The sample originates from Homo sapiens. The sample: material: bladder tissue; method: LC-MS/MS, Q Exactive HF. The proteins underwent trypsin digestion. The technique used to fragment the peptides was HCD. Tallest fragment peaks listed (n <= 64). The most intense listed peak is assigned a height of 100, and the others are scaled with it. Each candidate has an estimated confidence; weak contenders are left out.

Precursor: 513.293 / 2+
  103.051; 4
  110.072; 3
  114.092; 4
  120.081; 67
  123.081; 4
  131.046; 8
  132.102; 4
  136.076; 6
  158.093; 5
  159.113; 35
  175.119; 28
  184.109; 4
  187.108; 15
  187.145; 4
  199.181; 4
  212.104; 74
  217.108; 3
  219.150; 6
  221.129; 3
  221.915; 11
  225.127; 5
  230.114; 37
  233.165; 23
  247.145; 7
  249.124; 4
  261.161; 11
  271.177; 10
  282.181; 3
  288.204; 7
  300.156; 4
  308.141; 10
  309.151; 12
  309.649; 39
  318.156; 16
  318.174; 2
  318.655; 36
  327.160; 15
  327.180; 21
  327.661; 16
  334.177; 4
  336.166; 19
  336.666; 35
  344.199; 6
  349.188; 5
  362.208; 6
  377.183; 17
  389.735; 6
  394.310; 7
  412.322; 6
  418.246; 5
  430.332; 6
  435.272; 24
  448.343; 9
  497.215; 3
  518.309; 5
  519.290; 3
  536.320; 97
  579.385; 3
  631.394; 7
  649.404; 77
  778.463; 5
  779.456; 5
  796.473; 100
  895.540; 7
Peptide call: [Carbamyl]-SVFLTFLR (prob. 99%)
Formula: C49H76N12O12 | Calculated mass: 1024.5706 Da | Bonds covered: 7 of 7 | Taxon: Homo sapiens | Order taken from the database: none
Annotated peaks:
796.473  y(6)+
536.320  y(4)+
649.404  y(5)+
212.104  b(2)-H2O+
120.081  F immonium
230.114  b(2)+
175.119  y(1)+
435.272  y(3)+
233.165  FL-CO internal
377.183  b(3)+
261.161  FL internal
271.177  y(2)-NH3+
131.046  b(1)+
895.540  y(7)+
631.394  y(5)-H2O+
288.204  y(2)+
247.145  VF internal
219.150  VF-CO internal
362.208  FLT internal
389.735  y(6)-H2O++
344.199  FLT-H2O internal
349.188  a(3)+
418.246  y(3)-NH3+
778.463  y(6)-H2O+
158.093  y(1)-NH3+
518.309  y(4)-H2O+
249.124  TF internal
103.051  a(1)+
221.129  TF-CO internal
519.290  y(4)-NH3+